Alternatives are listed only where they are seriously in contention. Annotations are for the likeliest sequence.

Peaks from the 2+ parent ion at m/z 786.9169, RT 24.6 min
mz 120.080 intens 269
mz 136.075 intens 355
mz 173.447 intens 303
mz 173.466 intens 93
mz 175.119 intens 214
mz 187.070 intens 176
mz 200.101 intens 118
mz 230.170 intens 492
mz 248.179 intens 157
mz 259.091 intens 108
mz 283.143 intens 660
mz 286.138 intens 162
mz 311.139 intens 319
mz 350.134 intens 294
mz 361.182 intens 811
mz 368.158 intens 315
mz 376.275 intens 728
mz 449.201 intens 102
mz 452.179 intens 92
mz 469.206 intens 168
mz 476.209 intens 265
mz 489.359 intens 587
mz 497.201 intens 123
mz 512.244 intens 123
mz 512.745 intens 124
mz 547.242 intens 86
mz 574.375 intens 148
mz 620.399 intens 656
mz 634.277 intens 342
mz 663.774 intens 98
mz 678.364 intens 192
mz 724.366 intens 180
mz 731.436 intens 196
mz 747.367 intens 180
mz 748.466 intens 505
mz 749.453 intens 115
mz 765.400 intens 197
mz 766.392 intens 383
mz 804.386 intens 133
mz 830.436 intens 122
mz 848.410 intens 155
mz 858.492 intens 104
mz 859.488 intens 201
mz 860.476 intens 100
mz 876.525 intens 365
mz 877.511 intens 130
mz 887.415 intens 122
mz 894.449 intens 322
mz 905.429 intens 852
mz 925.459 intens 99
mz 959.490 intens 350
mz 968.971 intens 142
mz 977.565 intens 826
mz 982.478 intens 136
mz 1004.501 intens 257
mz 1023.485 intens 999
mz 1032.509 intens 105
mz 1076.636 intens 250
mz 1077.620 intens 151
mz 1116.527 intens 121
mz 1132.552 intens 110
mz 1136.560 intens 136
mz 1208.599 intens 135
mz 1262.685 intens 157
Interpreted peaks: 376.275 -> y1, 489.359 -> y2, 620.399 -> y3, 748.466 -> y4, 876.525 -> y5, 977.565 -> y6, 1076.636 -> y7, 1262.685 -> y9, 311.139 -> b2, 368.158 -> b3, 497.201 -> b4, 731.436 -> y4-NH3, 859.488 -> y5-NH3, 283.143 -> a2, 469.206 -> a4, 286.138 -> internal GEV, 350.134 -> internal YGE, 449.201 -> internal YGEV, 120.080 -> imm(F), 136.075 -> imm(Y), 230.170 -> whole tag
Best candidate: FYGEVTQQMLK[TMT6plex]
Confidence in the match: 99%
Theoretical neutral mass: 1571.8221 Da; Explained intensity: 45%; Precursor neutral mass: 1571.819 Da

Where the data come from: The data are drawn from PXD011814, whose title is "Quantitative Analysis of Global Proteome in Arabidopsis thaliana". Organism: Arabidopsis thaliana. The proteins were cleaved with trypsin. Acquisition: HCD on Q Exactive.